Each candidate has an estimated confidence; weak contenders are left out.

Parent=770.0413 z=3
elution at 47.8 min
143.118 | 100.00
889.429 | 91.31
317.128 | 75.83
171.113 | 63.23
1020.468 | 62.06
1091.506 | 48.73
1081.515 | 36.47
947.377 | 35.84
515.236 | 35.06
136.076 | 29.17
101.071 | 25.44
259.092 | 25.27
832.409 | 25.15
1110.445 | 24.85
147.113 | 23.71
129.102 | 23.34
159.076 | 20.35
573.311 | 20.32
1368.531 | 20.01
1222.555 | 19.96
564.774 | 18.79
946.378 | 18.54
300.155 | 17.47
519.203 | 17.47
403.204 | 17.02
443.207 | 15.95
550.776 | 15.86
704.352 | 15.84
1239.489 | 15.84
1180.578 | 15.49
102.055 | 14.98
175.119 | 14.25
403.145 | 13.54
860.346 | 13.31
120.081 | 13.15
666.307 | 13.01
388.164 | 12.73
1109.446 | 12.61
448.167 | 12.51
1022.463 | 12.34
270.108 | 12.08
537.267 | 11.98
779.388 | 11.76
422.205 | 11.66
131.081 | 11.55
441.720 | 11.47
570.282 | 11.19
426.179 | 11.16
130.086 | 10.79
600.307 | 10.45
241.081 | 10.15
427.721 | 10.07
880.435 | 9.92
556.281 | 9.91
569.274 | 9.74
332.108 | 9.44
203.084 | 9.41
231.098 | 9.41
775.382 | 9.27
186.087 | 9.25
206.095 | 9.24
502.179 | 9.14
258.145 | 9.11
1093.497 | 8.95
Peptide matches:
* ASEDLKTHM[+15.9949]VVSNTLEDFQK - 99%
Mods: oxidation on M9
Chemical formula: C98H158N26O36S
Monoisotopic mass: 2307.1053 Da
Precursor mass error: -1.4 ppm
Intensity explained: 26%
Cleavages seen: 11 of 19
Measured neutral mass: 2307.102 Da
Order not fixed by the main ion series: A1-S2, E3-D4, L5-H8, S12-N13, D17-Q19
Ions assigned:
147.113,y1
537.267,y4
666.307,y5
779.388,y6
880.435,y7
1081.515,y9
1180.578,y10
159.076,b2
403.145,b4
441.720,b8++
515.236,b9++
564.774,b10++
129.102,y1-H2O
130.086,y1-NH3
258.145,y2-NH3
270.108,b3-H2O
131.081,a2
332.108,internal SED
101.071,Q immonium
102.055,E immonium
120.081,F immonium

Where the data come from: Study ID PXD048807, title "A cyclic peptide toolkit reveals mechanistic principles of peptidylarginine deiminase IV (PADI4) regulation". This one is from Mus musculus. Sample conditions: strain: E14 mouse embryonic stem cells; material: cell lysate; genotype: stable expression of human PADI4; extract: cyclic peptide pull-down. Digest: trypsin. How were the spectra acquired? On Q Exactive, using HCD.